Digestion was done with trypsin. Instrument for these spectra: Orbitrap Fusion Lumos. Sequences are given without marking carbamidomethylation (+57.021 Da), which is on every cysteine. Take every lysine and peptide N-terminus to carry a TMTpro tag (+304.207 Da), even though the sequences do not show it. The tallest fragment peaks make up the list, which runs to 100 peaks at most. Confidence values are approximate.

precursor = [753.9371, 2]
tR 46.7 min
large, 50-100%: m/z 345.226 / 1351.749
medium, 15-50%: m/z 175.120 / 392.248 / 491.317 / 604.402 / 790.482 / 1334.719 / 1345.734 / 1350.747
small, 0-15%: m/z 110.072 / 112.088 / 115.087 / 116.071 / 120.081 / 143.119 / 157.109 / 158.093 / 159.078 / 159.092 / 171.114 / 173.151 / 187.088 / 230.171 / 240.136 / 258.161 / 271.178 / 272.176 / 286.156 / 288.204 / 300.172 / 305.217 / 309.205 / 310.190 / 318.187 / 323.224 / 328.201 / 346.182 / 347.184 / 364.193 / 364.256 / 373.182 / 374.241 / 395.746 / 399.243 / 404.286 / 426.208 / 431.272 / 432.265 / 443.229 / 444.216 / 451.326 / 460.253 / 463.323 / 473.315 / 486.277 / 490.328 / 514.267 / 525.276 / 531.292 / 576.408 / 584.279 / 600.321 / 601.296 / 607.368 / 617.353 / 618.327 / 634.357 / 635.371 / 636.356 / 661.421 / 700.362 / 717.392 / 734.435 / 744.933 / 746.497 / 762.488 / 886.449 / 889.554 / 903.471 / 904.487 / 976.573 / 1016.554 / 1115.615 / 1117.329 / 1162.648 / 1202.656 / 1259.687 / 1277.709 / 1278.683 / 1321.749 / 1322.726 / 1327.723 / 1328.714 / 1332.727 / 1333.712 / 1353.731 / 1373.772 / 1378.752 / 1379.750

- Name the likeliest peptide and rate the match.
  SVLWVSADGLR - firm, 99%

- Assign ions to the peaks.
  imm(R-NH3) = 112.088; internal GL-CO = 143.119; y1-H2O = 157.109; y1-NH3 = 158.093; internal SA = 159.078; imm(W) = 159.092; internal GL = 171.114; y1 = 175.120; internal WV-CO = 258.161; y2-NH3 = 271.178; internal LW-CO = 272.176; internal WV = 286.156; y2 = 288.204; internal LW = 300.172; whole tag = 305.217; y3-NH3 = 328.201; y3 = 345.226; a1 = 364.256; b1 = 392.248; internal VLW = 399.243; y4-NH3 = 443.229; y4 = 460.253; a2 = 463.323; b2 = 491.317; y5-NH3 = 514.267; y5 = 531.292; a3 = 576.408; y6-NH3 = 601.296; b3 = 604.402; y6 = 618.327; y7-NH3 = 700.362; y7 = 717.392; precursor-H2O 2+ = 744.933; a4 = 762.488; b4 = 790.482; y8-NH3 = 886.449; b5 = 889.554; y8 = 903.471; y9 = 1016.554; b8 = 1162.648